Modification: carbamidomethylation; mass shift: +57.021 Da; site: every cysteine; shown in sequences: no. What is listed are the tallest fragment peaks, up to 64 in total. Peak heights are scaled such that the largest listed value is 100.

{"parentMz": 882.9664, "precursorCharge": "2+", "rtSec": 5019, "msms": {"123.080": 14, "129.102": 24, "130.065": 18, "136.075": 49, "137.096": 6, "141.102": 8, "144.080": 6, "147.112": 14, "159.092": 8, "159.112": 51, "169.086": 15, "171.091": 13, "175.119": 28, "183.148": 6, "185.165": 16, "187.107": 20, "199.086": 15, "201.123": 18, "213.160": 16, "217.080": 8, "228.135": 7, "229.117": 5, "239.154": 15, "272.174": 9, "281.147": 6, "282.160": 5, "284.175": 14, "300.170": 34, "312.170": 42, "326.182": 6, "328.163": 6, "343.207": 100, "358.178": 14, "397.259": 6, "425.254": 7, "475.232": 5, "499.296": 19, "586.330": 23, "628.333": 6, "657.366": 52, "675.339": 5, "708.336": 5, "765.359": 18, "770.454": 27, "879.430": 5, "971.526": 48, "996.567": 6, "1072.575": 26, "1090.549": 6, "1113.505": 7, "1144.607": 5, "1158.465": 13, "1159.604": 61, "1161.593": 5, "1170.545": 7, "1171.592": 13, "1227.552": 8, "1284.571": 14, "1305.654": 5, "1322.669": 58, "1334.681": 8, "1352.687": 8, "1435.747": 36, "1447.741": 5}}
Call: SQLLGSAHEVQRFHR (0.90)
Molecular formula: C76H121N27O22 | Theoretical neutral mass: 1763.9179 Da | Mass error: +0.2 ppm | Backbone bonds with an ion: 5 of 14 | Organism: Mus musculus | Neutral mass: 1763.918 Da
Labelled peaks: 175.119 (y1), 425.254 (b4-NH3), 499.296 (b5), 586.330 (b6), 657.366 (b7), 971.526 (y7), 1161.593 (y9-H2O), 1305.654 (y11-H2O), 1435.747 (b13-H2O)

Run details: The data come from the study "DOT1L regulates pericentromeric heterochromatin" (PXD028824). This sample is of Mus musculus origin. Conditions of this sample: material: embryonic stem cells. Digestion: trypsin. The mass spectrometer was Q Exactive Plus.